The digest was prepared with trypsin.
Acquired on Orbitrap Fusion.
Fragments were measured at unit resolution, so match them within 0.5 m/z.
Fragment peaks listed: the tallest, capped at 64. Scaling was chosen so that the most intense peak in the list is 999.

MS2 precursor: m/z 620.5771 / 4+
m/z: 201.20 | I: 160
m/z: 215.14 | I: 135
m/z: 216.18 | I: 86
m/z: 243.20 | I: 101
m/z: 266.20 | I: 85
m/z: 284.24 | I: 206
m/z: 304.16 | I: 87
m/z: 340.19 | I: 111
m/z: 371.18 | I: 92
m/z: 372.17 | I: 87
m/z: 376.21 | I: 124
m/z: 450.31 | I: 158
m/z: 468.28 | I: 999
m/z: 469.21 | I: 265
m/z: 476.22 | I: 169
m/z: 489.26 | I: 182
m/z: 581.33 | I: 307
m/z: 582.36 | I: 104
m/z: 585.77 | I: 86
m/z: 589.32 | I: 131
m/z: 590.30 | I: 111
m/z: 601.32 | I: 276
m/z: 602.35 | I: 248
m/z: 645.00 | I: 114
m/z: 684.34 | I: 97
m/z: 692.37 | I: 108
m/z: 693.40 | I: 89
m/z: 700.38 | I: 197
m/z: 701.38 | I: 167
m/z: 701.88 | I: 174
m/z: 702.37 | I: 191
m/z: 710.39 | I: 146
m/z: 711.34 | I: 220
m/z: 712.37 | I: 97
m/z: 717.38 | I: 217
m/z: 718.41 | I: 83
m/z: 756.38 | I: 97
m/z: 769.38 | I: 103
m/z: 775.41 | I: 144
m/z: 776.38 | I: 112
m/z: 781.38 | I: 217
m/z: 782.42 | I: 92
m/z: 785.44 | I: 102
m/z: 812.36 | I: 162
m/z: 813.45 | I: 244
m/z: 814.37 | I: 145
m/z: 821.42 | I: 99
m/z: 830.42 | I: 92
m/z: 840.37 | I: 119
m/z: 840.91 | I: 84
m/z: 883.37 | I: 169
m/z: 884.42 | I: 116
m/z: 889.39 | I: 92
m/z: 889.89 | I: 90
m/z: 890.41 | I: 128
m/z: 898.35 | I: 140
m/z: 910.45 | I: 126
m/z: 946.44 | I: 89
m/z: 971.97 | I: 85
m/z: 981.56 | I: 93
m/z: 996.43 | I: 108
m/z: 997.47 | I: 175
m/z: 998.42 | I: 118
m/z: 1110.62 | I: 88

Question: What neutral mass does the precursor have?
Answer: Neutral mass: 2478.279 Da; formula: (m/z − 1.00728) × 4.

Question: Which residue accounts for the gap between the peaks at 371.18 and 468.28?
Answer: Between the peaks lies a gap of 97.10, matching proline (P), for which the residue mass is 97.05.

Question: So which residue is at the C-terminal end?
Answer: Lysine, written K.

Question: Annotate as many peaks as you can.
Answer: 201.20 (b2), 266.20 (y2-H2O), 284.24 (y2), 371.18 (y3), 468.28 (y4), 469.21 (y4 M+1), 476.22 (b4), 581.33 (y5), 582.36 (y5 M+1), 589.32 (b5), 684.34 (b6-H2O), 692.37 (y6-H2O or b12-H2O²⁺), 702.37 (b6), 710.39 (y6), 781.38 (y7), 782.42 (y7 M+1), 785.44 (b14²⁺), 889.39 (y16²⁺), 910.45 (y8), 981.56 (y9)

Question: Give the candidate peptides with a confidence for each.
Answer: LSQM(ox)LLVTLRDDPAEAEIPSHK (0.99)

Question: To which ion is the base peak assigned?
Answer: At m/z 468.28: y4, corresponding to the last 4 residues (PSHK), charge 1+.

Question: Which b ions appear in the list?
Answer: b2, b4, b5, b6 and b14.